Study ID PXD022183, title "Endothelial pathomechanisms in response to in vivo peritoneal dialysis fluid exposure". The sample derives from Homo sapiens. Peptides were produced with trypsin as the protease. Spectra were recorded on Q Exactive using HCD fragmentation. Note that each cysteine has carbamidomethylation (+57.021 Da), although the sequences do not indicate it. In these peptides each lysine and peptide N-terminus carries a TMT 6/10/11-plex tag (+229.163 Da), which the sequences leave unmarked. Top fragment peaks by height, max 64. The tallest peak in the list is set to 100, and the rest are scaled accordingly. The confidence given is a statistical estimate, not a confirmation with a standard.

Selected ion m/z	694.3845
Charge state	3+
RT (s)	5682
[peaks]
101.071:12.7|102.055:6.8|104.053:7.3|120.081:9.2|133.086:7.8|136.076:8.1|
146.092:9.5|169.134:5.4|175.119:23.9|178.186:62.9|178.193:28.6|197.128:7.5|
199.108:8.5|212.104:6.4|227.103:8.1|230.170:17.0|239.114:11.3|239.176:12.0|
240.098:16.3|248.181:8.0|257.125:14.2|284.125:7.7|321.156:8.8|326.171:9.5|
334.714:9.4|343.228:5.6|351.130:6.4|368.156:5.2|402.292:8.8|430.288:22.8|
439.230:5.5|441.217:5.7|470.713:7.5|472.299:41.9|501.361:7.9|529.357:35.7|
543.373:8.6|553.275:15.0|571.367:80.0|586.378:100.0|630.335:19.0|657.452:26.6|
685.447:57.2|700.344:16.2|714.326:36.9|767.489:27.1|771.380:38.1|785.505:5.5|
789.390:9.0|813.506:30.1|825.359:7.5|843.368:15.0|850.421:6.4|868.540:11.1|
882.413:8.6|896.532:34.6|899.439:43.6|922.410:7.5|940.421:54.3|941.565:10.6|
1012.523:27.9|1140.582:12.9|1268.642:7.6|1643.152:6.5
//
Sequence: SLVGVQQQLQAFNTYR
How sure: 0.99
Other possibilities: nothing close
Elemental formula: C90[13C]4H150N25[15N]O27 | Error: +2.3 ppm | Share of listed intensity explained: 48% | Cleavages seen: 13 of 15 | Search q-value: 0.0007 | Protein: Spectrin beta chain, non-erythrocytic 1 (SPTBN1, Q01082) | Species: Homo sapiens | Termini: one end was not made by the enzyme | Residues the ladder does not order: S1-L2, T14-Y15
Explained peaks: 175.119 (y1+), 439.230 (y3+), 553.275 (y4+), 700.344 (y5+), 771.380 (y6+), 899.439 (y7+), 1012.523 (y8+), 1140.582 (y9+), 1268.642 (y10+), 430.288 (b2+), 529.357 (b3+), 586.378 (b4+), 685.447 (b5+), 813.506 (b6+), 941.565 (b7+), 321.156 (y2-NH3+), 882.413 (y7-NH3+), 441.217 (y7-H2O++), 402.292 (a2+), 501.361 (a3+), 657.452 (a5+), 257.125 (QQ internal), 101.071 (imm Q), 120.081 (imm F), 136.076 (imm Y), 230.170 (whole tag)